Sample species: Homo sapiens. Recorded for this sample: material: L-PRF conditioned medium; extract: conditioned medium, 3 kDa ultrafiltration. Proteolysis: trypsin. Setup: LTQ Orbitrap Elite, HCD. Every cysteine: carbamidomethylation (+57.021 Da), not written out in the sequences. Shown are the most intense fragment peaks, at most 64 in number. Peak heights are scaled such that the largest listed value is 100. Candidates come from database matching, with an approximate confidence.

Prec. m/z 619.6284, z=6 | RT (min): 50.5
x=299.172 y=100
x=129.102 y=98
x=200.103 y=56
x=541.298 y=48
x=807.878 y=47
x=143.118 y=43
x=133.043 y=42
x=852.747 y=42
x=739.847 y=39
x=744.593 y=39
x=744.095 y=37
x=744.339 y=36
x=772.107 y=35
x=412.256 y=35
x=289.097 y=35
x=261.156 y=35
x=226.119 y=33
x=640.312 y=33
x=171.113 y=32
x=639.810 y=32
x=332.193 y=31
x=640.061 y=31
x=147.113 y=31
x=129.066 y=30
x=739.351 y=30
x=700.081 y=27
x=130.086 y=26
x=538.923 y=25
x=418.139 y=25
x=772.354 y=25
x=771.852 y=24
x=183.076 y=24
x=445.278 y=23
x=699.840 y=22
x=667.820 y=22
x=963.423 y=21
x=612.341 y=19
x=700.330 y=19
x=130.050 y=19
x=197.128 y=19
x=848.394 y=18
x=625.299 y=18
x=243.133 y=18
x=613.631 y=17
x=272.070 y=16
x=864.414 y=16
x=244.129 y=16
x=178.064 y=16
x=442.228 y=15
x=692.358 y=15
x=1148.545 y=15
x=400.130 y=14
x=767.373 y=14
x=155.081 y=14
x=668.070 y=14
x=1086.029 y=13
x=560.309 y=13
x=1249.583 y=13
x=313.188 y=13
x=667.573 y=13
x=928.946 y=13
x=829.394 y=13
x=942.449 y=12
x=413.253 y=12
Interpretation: VAQLEAQCQEPCKDTVQIHDITGKDCQDIANK
Est. probability: 99%
Formula: C152H250N46O56S3; Matched intensity: 65%; Bonds covered: 19 of 31; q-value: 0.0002; Protein: Fibrinogen gamma chain (FGG, P02679); Organism: Homo sapiens; Neutral mass: 3711.727 Da
Assigned peaks: 147.11: y1, 261.16: y2, 332.19: y3, 445.28: y4, 560.31: y5, 848.39: y7, 963.42: y8, 1148.55: y10, 1249.58: y11, 625.30: y11^2+, 739.35: y13^2+, 807.88: y14^2+, 538.92: y14^3+, 864.41: y15^2+, 1086.03: y19^2+, 852.75: y22^3+, 171.11: b2, 299.17: b3, 412.26: b4, 541.30: b5, 612.34: b6, 771.85: b13^2+, 129.10: y1-H2O, 130.09: y1-NH3, 244.13: y2-NH3, 143.12: a2, 928.95: p^4+, 200.10: internal AQ, 243.13: internal LE, 289.10: internal QC, 313.19: internal AQL, 400.13: internal CQE-H2O, 418.14: internal CQE, 442.23: internal AQLE, 133.04: imm(C(cam)), 739.85: y13^2+ isotope, 772.35: b13^2+ isotope